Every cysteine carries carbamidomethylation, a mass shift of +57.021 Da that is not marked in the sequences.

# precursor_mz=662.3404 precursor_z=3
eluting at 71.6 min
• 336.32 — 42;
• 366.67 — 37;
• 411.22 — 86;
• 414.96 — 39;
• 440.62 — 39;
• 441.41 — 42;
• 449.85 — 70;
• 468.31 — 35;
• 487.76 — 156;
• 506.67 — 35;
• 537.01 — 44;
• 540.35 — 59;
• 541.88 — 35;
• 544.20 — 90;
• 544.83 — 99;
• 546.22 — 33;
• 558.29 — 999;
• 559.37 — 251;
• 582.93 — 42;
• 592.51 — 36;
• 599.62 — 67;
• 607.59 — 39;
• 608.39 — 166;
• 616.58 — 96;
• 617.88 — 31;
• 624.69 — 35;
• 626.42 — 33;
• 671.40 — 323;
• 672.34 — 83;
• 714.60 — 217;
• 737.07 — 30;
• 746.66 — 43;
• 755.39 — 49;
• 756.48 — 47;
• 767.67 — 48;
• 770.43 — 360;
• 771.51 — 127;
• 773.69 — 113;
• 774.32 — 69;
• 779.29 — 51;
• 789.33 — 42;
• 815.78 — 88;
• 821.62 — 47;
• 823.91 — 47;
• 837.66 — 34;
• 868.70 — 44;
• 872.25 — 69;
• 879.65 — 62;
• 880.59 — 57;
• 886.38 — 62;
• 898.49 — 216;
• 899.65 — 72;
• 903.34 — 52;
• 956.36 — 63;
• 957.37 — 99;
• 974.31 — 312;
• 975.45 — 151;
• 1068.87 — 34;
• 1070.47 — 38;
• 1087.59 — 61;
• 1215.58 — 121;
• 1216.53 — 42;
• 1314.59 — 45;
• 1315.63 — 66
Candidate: ELWMDNNALQVLPGSIGK (very strong)
Molecular formula: C88H141N23O27S
Mass error: -4.7 ppm
Share of listed intensity explained: 71%
Cleavages seen: 7 of 17
Order not shown by the fragments: E1-N6, P13-K18
Peak annotations: y7++ at 336.32; b3-H2O at 411.22; y9++ at 449.85; b8++ at 487.76; y6-H2O at 540.35; y11++ at 541.88; b9++ at 544.20; y6 at 558.29; y6 isotope at 559.37; b10++ at 608.39; y7 at 671.40; y7 isotope at 672.34; b12++ at 714.60; y8 at 770.43; y8 isotope at 771.51; b6 at 789.33; b7-NH3 at 886.38; y9 at 898.49; y9 isotope at 899.65; b7 at 903.34; b8-H2O at 956.36; b8-NH3 at 957.37; b8 at 974.31; b8 isotope at 975.45; b9-NH3 at 1070.47; b9 at 1087.59; b10 at 1215.58; b10 isotope at 1216.53; b11 at 1314.59

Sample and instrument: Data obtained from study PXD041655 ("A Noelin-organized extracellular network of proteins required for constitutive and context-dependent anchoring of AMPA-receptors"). Organisms in this study: Mus musculus and Rattus norvegicus. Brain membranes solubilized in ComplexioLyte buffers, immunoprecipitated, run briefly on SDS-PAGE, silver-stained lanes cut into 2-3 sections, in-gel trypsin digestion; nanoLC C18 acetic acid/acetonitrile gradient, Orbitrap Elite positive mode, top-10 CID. Conditions of this sample: method: Orbitrap Elite, nanoLC-MS/MS, CID top-10, positive; genotype: wild type; treatment: affinity purification with anti-His-tag antibody. The proteins were cleaved with trypsin. The fragments were produced by CID. Fragment tolerance: 0.5 m/z.